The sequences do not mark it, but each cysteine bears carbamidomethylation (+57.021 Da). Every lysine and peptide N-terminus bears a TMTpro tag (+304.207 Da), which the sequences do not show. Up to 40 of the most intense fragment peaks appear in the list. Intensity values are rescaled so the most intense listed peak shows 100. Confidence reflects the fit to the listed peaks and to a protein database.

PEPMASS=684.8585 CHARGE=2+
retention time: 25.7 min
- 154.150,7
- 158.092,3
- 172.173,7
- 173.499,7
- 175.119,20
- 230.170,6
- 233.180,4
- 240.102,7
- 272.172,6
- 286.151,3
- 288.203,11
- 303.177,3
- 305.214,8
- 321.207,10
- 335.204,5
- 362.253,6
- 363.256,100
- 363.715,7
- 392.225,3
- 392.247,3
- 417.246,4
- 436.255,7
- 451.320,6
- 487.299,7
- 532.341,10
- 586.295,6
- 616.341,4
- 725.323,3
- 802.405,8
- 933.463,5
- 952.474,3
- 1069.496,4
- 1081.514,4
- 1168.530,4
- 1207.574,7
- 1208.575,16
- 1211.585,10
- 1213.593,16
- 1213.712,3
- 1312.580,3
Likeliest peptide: MTTQGEELR (confident)
Calculated monoisotopic mass: 1367.7040 Da | Precursor error: -1.1 ppm | Explained intensity: 19% | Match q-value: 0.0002 | Source protein: Golgin subfamily A member 4 (Golga4, Q5U4E6) | Residues: 441-449 | Protein's organism: Rattus norvegicus | Order taken from the database: T2-E6
Assigned peaks: {"y1-NH3+": 158.092, "y1+": 175.119, "y2+": 288.203, "whole tag": 305.214, "y3+": 417.246, "b1+": 436.255, "y8+": 933.463, "b6+": 952.474, "b7+": 1081.514}

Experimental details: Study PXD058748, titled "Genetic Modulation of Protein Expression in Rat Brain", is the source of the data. Sample species: Rattus norvegicus. Sample conditions: material: whole brain. The proteins underwent trypsin digestion. MS/MS on Orbitrap Fusion, fragmentation by HCD.